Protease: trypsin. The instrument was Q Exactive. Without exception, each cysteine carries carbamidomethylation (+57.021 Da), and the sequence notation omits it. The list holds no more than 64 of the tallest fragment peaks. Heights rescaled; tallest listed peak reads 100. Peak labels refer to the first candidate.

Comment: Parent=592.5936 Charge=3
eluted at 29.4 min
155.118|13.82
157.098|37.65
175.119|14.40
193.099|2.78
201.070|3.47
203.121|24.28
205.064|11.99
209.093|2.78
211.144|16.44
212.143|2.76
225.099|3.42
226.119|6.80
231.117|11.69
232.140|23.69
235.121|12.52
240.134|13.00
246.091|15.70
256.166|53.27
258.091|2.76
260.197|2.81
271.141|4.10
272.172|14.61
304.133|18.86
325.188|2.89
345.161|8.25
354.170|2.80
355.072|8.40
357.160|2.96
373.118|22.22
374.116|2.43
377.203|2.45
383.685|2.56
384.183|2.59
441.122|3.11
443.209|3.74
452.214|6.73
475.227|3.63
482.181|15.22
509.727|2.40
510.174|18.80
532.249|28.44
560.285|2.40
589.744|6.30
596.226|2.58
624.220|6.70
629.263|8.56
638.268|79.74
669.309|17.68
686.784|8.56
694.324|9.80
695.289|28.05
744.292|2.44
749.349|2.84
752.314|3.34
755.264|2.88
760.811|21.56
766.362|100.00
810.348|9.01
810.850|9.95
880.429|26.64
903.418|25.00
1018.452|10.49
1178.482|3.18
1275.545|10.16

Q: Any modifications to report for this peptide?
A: No, there is none to report.

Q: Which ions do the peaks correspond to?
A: 175.12 is y1 +R | 232.14 is y2 +G | 475.23 is y5 +GGE | 532.25 is y6 +G | 669.31 is y7 +H | 766.36 is y8 +P | 383.69 is y8++ | 903.42 is y9 +H | 452.21 is y9++ | 1018.45 is y10 +D | 509.73 is y10++ | 1178.48 is y11 +C | 589.74 is y11++ | 1275.55 is y12 +P | 638.27 is y12++ | 695.29 is y13++ +N | 760.81 is y14++ +M | 810.35 is y15++ +V | 157.10 is b2 +GV | 256.17 is b3 +V | 443.21 is y9-H2O++ | 629.26 is y12-H2O++ | 686.78 is y13-NH3++ | 203.12 is internal VM-CO | 231.12 is internal VM | 235.12 is internal HP | 246.09 is internal MN | 258.09 is internal PC | 345.16 is internal VMN | 373.12 is internal PCD | 510.17 is internal PCDH | 744.29 is internal PCDHPH | 810.85 is y15++ M+1

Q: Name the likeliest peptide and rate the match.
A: GVVMNPCDHPHGGGEGR
Reliability: very high
Lower-ranked matches: none close

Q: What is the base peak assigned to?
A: The ion y8 gives the peak at m/z 766.362; it corresponds to the last 8 residues (PHGGGEGR), charge 1+.

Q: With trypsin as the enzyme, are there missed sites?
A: Missed sites: 0.